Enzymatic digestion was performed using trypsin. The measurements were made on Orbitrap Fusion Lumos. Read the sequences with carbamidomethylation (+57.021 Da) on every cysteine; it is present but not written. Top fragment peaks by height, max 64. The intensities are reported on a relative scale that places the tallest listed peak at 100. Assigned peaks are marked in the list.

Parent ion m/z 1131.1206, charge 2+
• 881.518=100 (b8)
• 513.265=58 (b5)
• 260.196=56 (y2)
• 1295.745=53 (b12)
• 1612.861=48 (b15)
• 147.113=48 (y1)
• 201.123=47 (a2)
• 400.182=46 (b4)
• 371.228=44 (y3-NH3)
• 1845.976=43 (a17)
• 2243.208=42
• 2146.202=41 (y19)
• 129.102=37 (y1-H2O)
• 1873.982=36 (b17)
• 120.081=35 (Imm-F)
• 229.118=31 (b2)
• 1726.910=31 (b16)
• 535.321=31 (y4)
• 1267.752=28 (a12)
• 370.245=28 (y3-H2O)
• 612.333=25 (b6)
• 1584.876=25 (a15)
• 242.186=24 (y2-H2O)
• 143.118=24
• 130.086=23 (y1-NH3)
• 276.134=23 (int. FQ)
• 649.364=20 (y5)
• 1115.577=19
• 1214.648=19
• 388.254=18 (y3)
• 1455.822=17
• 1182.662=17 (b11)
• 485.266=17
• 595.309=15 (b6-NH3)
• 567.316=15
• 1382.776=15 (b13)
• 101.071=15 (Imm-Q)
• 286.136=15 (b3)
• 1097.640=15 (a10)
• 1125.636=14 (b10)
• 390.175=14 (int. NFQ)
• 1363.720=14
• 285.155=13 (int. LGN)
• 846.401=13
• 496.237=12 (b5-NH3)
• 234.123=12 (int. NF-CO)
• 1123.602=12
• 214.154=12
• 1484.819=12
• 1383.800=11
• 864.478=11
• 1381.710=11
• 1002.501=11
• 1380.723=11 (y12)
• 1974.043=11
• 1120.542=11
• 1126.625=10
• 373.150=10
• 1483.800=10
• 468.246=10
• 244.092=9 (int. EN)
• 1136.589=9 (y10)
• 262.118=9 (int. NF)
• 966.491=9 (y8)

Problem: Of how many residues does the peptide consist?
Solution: Peptide length = 20 residues.

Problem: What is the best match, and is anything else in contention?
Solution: DLGNLVLRPFGLSTENFQIK (prob. 0.99)

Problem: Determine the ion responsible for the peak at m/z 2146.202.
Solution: At m/z 2146.202 the ion is y19, which denotes the last 19 residues (LGNLVLRPFGLSTENFQIK), charge 1+.